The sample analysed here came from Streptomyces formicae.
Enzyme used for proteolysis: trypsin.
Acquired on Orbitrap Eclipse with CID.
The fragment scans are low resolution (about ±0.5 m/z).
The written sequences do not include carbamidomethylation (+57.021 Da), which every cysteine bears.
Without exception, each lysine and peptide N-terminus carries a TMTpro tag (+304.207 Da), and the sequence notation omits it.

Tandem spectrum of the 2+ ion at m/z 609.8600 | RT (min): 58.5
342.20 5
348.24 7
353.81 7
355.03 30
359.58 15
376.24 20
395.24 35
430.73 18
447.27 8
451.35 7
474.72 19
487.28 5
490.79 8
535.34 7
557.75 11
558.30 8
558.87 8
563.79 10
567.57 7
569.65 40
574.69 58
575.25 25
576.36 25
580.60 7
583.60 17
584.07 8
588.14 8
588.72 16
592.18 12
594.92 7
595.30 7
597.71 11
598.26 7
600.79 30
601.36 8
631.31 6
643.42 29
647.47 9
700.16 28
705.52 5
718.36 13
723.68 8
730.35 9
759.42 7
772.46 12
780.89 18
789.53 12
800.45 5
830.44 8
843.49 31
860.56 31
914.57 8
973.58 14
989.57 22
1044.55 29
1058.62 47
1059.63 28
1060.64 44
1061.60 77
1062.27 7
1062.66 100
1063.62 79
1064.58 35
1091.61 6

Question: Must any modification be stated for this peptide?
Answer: No modification to report.

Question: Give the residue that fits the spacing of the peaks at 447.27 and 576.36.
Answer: The two peaks differ by 129.09; this matches glutamate (E), residue mass 129.04.

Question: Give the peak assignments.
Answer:
342.20 y3-NH3
348.24 a1
376.24 b1
447.27 b2
558.30 b3-H2O
576.36 b3
600.79 parent-H2O++
643.42 y7
647.47 b4
718.36 b5
772.46 y8
789.53 b6
843.49 y9
860.56 b7
973.58 b8
1044.55 b9

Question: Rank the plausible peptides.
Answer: {"AAEAAAALAR": 0.99}